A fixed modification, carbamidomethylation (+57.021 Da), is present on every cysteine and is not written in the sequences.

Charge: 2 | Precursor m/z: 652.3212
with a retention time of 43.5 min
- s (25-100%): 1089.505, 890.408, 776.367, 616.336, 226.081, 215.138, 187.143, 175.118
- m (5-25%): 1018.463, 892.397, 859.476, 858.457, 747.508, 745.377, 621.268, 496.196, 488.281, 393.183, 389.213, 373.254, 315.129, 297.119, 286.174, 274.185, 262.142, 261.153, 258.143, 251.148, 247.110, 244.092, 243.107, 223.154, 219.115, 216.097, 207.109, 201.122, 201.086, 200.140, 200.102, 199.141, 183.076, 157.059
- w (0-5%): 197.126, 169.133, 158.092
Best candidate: TLAQNCGADVVR
ID confidence: highly likely, 90%
Could also be: none found
Mods: only the fixed ones
Error: -5.5 ppm
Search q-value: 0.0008
Stretches of unproven order: T1-L2, G7-A8
Marked peaks:
158.09 → y1-NH3
175.12 → y1
187.14 → a2
197.13 → b2-H2O
199.14 → internal-VV
200.10 → internal-AQ
215.14 → b2
243.11 → internal-QN
244.09 → internal-GAD
274.19 → y2
286.17 → b3
373.25 → y3
488.28 → y4
616.34 → y6
776.37 → y7
890.41 → y8
1018.46 → y9
1089.51 → y10

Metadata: Enzymatic digestion was performed using trypsin. Instrument for these spectra: Q Exactive.